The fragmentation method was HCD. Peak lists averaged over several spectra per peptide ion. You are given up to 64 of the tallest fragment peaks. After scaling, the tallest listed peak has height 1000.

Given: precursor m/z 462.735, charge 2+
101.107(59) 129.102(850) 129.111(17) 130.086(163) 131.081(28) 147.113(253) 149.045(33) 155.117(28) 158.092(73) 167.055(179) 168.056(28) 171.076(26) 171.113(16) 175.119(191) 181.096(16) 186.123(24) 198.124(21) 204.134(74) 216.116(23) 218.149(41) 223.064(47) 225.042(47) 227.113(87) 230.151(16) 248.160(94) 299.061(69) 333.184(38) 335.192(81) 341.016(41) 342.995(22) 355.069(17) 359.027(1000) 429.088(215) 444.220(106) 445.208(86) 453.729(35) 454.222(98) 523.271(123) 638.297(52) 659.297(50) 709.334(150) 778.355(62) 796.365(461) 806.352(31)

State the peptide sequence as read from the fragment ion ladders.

Precursor m/z 462.735 at 2+ works out to 923.455 Da neutral mass.

y series (read from the C-terminus; start 19.018, water plus a proton):
y1 147.113: +128.095 = K
y2 248.160: +101.047 = T
y3 335.192: +87.032 = S
y5 523.271: +188.079 = tentatively G + M, or S + T, order unknown
y6 638.297: +115.026 = D
y7 709.334: +71.037 = A
y8 796.365: +87.031 = S
Subtract the last y ion from the whole peptide (MH+): 128.10 = K

Reading, N- to C-terminus: KSAD{188.079}STK (unresolved stretches are given as masses).

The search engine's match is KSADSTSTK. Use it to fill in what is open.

The gap of 188.079 is ST, calculated 188.080.
Calculated mass 923.456 Da; observed 923.455 Da.

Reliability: firm
Fragment ions:
| m/z | ion |
|---|---|
| 147.113 | y1 |
| 248.160 | y2 |
| 335.192 | y3 |
| 523.271 | y5 |
| 638.297 | y6 |
| 709.334 | y7 |
| 796.365 | y8 |
| 778.355 | b8 |
| 129.102 | y1-H2O |
| 130.086 | y1-NH3 |
| 230.151 | y2-H2O |
| 198.124 | b2-H2O |
| 659.297 | b7-H2O |
| 101.107 | a1 |
| 453.729 | prec-H2O 2+ |
| 454.222 | prec-NH3 2+ |